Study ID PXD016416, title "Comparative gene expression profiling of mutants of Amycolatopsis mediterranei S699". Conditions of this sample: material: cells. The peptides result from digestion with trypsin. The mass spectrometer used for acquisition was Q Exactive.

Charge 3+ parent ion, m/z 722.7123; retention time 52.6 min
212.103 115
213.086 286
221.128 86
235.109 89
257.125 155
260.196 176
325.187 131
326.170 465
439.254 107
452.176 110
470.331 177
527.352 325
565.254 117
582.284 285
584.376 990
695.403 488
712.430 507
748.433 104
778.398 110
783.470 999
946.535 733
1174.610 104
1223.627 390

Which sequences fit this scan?
- AANPDIITFGGYYAQGGPLLK 99%

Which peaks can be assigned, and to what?
260.196 y(2) | 470.331 y(4) | 527.352 y(5) | 584.376 y(6) | 712.430 y(7) | 783.470 y(8) | 946.535 y(9) | 1223.627 y(12) | 257.125 b(3) | 582.284 b(6) | 695.403 y(7)-NH3 | 452.176 b(5)-NH3 | 565.254 b(6)-NH3 | 778.398 b(8)-H2O | 212.103 internal NP | 213.086 internal PD | 325.187 internal GGPL | 326.170 internal PDI | 439.254 internal PDII

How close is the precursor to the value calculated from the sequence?
The m/z calculates to 722.7125, so the error is -0.3 ppm.

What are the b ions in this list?
b3 and b6.

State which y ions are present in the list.
y2, y4, y5, y6, y7, y8, y9 and y12.